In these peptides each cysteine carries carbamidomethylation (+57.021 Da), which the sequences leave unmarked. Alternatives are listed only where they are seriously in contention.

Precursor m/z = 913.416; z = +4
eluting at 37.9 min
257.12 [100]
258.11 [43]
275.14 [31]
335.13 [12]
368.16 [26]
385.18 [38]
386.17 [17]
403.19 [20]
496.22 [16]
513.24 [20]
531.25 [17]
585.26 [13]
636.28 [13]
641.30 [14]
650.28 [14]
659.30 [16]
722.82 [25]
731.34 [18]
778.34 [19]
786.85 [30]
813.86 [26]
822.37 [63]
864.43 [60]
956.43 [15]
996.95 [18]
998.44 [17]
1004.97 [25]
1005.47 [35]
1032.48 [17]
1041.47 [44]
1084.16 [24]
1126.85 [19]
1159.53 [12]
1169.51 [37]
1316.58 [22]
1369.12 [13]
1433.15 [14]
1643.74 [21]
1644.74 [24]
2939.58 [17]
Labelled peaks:
* 257.12 = b2
* 368.16 = b3-NH3
* 385.18 = b3
* 496.22 = b4-NH3
* 513.24 = b4
* 641.30 = b5
* 1369.12 = y22-NH3²⁺
* 1433.15 = y23-NH3²⁺
Ranked matches:
* QQQQQQQQQFLQM[+15.9949]PGQS[+79.9663]PQAQM[+15.9949]NIFHQQR: possible, 60%
Observed mass: 3649.635 Da

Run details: The sample was obtained from Arabidopsis thaliana. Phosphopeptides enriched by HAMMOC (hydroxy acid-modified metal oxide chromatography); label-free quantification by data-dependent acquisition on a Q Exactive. Recorded for this sample: strain: Col-0; genotype: wild type; material: root; treatment: abscisic acid (ABA); dose: 50 µM; time: 0 min; extract: phosphopeptide enrichment (HAMMOC). The peptides result from digestion with trypsin. Instrument = Q Exactive; fragmentation = HCD.